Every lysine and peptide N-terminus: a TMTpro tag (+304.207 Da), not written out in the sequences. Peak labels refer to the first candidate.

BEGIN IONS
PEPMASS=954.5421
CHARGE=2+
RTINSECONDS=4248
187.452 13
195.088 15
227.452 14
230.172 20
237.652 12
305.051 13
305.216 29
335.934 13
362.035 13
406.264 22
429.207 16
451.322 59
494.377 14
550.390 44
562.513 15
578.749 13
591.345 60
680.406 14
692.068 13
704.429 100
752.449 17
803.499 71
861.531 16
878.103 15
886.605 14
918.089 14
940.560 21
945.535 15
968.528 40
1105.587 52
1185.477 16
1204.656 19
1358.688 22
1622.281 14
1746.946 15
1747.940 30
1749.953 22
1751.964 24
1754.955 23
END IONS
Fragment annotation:
mz,ion
451.322,y1
550.390,y2
752.449,y4
968.528,y6
1105.587,y7
1204.656,y8
406.264,b1
591.345,b3
704.429,b4
803.499,b5
940.560,b6
1358.688,b10
945.535,precursor-H2O 2+
305.216,tag ion
Peptide call: TNALVHSESDVK
Probability: 0.99
Molecular formula: C70[13C]14H140N18[15N]4O27
Theoretical neutral mass: 1907.0609 Da
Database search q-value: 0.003
From protein: Gamma-aminobutyric acid receptor subunit alpha-4 (Gabra4, Q9D6F4)
Protein positions: 390-401
Residues whose order the peaks leave open: N2-A3, S7-E8, S9-D10

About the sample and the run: The sample was prepared from Mus musculus. Experimental condition: run type: fraction series; material: hippocampus; fraction: 40. Enzyme used for proteolysis: trypsin. Peptides were fragmented with HCD and the spectra were recorded on Orbitrap Exploris 480.